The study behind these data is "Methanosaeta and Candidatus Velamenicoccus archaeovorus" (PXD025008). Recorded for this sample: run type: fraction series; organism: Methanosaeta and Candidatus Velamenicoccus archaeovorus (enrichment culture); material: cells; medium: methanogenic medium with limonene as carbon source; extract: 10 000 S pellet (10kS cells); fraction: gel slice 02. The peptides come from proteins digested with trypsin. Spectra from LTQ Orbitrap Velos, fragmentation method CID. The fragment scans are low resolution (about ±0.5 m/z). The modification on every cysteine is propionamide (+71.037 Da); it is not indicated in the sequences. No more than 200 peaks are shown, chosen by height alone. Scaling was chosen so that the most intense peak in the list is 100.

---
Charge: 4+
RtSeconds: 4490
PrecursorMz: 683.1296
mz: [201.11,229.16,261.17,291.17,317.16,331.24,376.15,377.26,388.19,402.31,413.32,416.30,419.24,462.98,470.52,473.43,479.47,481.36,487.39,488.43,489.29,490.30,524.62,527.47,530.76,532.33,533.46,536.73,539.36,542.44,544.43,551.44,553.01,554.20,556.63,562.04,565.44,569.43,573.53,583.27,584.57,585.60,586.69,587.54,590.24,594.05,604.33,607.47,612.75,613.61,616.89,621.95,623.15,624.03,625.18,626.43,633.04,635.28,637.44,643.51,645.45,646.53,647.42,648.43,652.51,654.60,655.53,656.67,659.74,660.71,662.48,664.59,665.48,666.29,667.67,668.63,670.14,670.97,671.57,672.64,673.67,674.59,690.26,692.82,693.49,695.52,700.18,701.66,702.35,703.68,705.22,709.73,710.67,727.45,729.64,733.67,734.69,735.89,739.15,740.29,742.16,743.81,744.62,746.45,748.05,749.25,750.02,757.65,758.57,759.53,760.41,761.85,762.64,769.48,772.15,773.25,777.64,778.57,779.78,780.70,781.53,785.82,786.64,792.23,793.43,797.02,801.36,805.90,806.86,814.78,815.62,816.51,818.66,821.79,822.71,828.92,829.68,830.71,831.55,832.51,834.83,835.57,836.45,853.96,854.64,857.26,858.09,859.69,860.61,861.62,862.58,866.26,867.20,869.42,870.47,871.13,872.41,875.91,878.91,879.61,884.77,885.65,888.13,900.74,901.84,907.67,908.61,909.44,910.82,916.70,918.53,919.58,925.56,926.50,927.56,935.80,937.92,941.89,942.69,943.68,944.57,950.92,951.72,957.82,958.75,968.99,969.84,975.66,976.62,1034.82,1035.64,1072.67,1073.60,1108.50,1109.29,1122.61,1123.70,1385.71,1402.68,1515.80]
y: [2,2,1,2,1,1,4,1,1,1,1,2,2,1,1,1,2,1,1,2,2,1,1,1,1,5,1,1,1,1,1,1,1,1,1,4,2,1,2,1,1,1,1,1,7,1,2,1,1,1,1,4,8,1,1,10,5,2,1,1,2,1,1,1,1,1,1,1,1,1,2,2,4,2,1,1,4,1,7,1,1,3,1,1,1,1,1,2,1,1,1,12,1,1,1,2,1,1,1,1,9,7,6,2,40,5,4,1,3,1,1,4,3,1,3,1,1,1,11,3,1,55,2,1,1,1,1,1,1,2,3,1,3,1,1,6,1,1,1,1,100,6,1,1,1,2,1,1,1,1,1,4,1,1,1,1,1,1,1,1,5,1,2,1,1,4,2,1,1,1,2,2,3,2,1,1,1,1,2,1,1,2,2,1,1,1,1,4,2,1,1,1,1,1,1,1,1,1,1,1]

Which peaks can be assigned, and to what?
834.83: y_22^3
785.82: y_21^3
748.05: y_20^3
709.73: y_19^3
779.78: y_14^2 or y_21-H2O^3
742.16: y_20-H2O^3 or y_20-NH3^3
623.15: y_11^2
590.24: y_16^3
884.77: y_16^2
376.15: b_3
377.26: b_3 13C

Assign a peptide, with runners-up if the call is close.
DLFLDTEKPLAELVRPVMFVPATK
Conf.: firm
Lower-ranked matches: none

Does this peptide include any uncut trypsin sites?
Zero missed sites.

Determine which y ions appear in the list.
y11, y16, y19, y20, y21 and y22.

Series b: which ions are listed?
b3.